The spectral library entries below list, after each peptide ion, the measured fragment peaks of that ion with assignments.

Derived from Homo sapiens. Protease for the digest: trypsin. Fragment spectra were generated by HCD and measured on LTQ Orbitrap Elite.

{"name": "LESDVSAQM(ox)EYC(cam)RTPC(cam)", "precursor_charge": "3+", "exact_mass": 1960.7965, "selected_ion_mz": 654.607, "masses": [129.066, 129.102, 130.086, 131.081, 133.043, 136.075, 147.113, 171.076, 179.048, 183.112, 185.164, 187.107, 189.087, 197.129, 203.066, 211.108, 214.155, 215.139, 217.082, 227.103, 228.133, 243.134, 259.075, 276.101, 277.085, 284.123, 287.134, 302.133, 311.171, 330.165, 332.108, 339.166, 339.219, 342.663, 371.158, 377.147, 383.193, 388.114, 407.227, 424.255, 427.187, 445.190, 452.252, 457.295, 480.205, 482.185, 499.216, 516.260, 533.248, 544.265, 551.316, 558.324, 570.340, 578.673, 579.000, 581.254, 598.853, 613.284, 621.735, 624.343, 627.064, 632.289, 633.354, 642.369, 668.403, 676.657, 686.422, 688.389, 688.889, 689.376, 693.281, 697.391, 697.887, 706.402, 726.401, 738.405, 746.929, 751.361, 755.933, 757.052, 757.372, 800.726, 801.050, 812.490, 812.975, 814.513, 830.393, 839.063, 839.387, 856.341, 913.582, 967.378, 968.368, 985.384, 1068.419, 1115.440, 1132.426, 1139.675, 1283.747, 1354.585], "heights": [7, 13, 6, 4, 4, 15, 10, 6, 12, 12, 4, 4, 5, 6, 3, 14, 3, 39, 8, 5, 9, 24, 3, 42, 3, 5, 4, 5, 5, 3, 5, 100, 3, 4, 4, 4, 4, 3, 5, 7, 3, 5, 26, 3, 4, 5, 3, 3, 14, 4, 4, 19, 7, 3, 6, 3, 16, 3, 3, 4, 3, 3, 5, 30, 6, 3, 10, 3, 8, 4, 37, 19, 53, 25, 3, 3, 5, 3, 36, 20, 24, 11, 12, 11, 12, 10, 3, 4, 5, 26, 5, 4, 3, 23, 9, 4, 6, 6, 7, 3], "annotation": ["", "", "", "", "imm(C(cam))", "imm(Y)", "", "", "y1", "", "", "", "", "", "", "", "", "a2", "", "", "", "b2", "", "y2", "", "int(SDV-H2O)", "int(SAQ)", "int(SDV)", "", "b3", "int(ESD)", "", "", "", "", "y3", "", "", "", "", "b4-H2O", "b4", "", "", "int(YC(cam)R)", "", "", "", "y4", "b5", "", "", "", "", "", "", "", "b6-H2O", "y9-H2O²⁺", "", "", "", "", "", "", "", "", "", "", "", "y5", "", "", "", "", "", "", "", "", "", "", "", "", "", "", "", "b8", "", "", "y6", "", "y7-H2O", "y7-NH3", "y7", "y8-CH4SO", "", "y8", "", "", ""]}
ID confidence: high

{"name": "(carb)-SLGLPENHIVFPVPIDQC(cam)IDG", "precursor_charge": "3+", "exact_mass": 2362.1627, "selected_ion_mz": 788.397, "masses": [120.080, 131.045, 133.042, 136.076, 156.029, 169.133, 173.055, 173.127, 183.149, 191.066, 197.128, 211.144, 226.119, 229.117, 244.096, 244.129, 245.128, 246.126, 254.847, 258.143, 263.137, 274.121, 289.094, 293.681, 294.181, 301.150, 304.151, 313.113, 326.170, 341.143, 343.197, 344.196, 374.168, 379.208, 389.147, 397.702, 404.120, 414.232, 415.248, 450.206, 454.228, 464.177, 471.254, 478.201, 522.287, 523.248, 524.258, 538.786, 558.086, 560.758, 563.289, 586.261, 591.288, 597.226, 614.264, 622.336, 650.354, 690.353, 699.347, 727.336, 765.378, 810.399, 817.455, 837.423, 842.375, 860.463, 891.434, 917.399, 918.418, 934.490, 935.488, 960.440, 1004.516, 1007.534, 1033.541, 1060.585, 1061.559, 1103.584, 1146.623, 1203.648, 1207.653, 1250.653, 1261.565, 1403.757, 1446.775, 1655.321], "heights": [22, 6, 12, 5, 5, 9, 12, 4, 14, 25, 8, 10, 24, 6, 6, 13, 6, 9, 3, 9, 4, 7, 3, 3, 3, 100, 4, 8, 27, 5, 9, 4, 3, 4, 6, 3, 9, 9, 5, 3, 21, 4, 5, 10, 3, 12, 3, 3, 3, 3, 5, 7, 25, 4, 18, 4, 4, 25, 5, 5, 4, 4, 3, 29, 10, 5, 8, 17, 4, 4, 5, 4, 11, 5, 22, 7, 4, 20, 3, 4, 5, 22, 3, 6, 11, 4], "annotation": ["imm(F)", "b1", "imm(C(cam))", "", "", "", "y2-H2O", "", "", "y2", "", "", "b2-H2O", "", "", "b2", "", "", "", "", "", "", "", "", "int(PVP)", "b3", "y3", "", "int(PID)", "int(PEN)", "", "int(VFP)", "", "", "int(C(cam)ID)", "", "", "b4", "", "", "int(LPEN)", "y4", "", "int(PENH)", "", "", "", "", "", "", "", "", "int(PENHI)", "", "int(PIDQC(cam))", "", "int(PVPIDQ)", "int(PENHIV)", "", "", "", "", "", "", "", "", "b8", "y8", "", "", "", "", "b9", "", "", "", "", "b10", "", "", "", "b11", "", "", "b13", ""]}
ID confidence: fairly high

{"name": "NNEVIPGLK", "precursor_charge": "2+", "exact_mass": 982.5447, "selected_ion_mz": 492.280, "masses": [129.101, 130.086, 136.076, 142.060, 147.113, 155.081, 167.045, 184.071, 195.040, 201.098, 212.066, 216.098, 229.094, 244.091, 260.198, 268.166, 296.088, 317.218, 317.559, 324.081, 331.416, 341.109, 341.990, 353.142, 358.135, 377.146, 394.167, 395.153, 396.258, 412.179, 414.271, 414.341, 417.249, 440.173, 466.225, 509.345, 527.355, 626.420, 737.453, 755.459, 862.462, 879.490, 894.424], "heights": [3, 4, 3, 2, 6, 5, 2, 10, 9, 5, 14, 2, 16, 3, 2, 8, 4, 5, 2, 9, 2, 10, 2, 2, 10, 4, 3, 4, 2, 5, 100, 4, 3, 5, 2, 4, 27, 15, 3, 12, 4, 5, 3], "annotation": ["y1-H2O", "y1-NH3", "", "", "y1", "int(PG)", "", "", "", "a2", "b2-NH3", "int(NE-CO)", "b2", "int(NE)", "y2", "int(IPG)", "", "y3", "", "", "", "b3-NH3", "", "", "b3", "", "", "", "y4-H2O", "", "y4", "", "", "b4-NH3", "", "", "y5", "y6", "y7-H2O", "y7", "", "", ""]}
ID confidence: high